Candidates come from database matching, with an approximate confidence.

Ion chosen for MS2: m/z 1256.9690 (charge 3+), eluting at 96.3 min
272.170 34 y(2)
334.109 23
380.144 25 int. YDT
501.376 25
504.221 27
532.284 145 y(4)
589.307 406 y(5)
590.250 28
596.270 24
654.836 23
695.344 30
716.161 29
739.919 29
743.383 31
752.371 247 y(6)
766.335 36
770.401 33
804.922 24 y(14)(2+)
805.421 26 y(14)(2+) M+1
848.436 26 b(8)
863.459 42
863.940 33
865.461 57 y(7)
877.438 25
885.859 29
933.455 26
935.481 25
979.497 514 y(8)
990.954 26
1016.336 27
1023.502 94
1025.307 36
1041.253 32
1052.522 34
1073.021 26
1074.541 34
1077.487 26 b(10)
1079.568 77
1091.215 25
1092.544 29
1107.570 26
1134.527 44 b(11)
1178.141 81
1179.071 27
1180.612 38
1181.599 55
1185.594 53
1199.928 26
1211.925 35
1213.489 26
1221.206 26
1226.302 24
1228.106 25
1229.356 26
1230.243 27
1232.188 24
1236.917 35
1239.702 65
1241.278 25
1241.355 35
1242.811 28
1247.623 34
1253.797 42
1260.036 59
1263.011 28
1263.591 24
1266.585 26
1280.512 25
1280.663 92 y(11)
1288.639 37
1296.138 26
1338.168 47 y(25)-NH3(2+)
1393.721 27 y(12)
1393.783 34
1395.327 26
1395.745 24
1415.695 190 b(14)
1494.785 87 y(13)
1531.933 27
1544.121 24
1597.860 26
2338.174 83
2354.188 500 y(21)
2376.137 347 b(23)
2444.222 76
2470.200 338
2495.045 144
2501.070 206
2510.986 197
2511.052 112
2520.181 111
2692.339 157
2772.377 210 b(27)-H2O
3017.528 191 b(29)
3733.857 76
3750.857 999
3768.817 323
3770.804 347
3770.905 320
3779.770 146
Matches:
- FGIGTC(+57.02)IVDNGPAIPIVYDTGNTITTVNLYGPYPR (highly likely, 90%)
Elemental formula: C171H262N42O52S
Backbone bonds with an ion: 14 of 34
Protein match: Intelectin-like (LOC109092771, A0A9Q9WHS8)
Measured neutral mass: 3767.885 Da
Residues the ladder does not order: F1-V8, D9-N10, P12-I14, P15-G21, T25-V27, P32-Y33, P34-R35

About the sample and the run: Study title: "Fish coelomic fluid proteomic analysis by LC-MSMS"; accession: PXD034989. Enzyme used for proteolysis: trypsin. Mass spectrometer used: timsTOF Pro.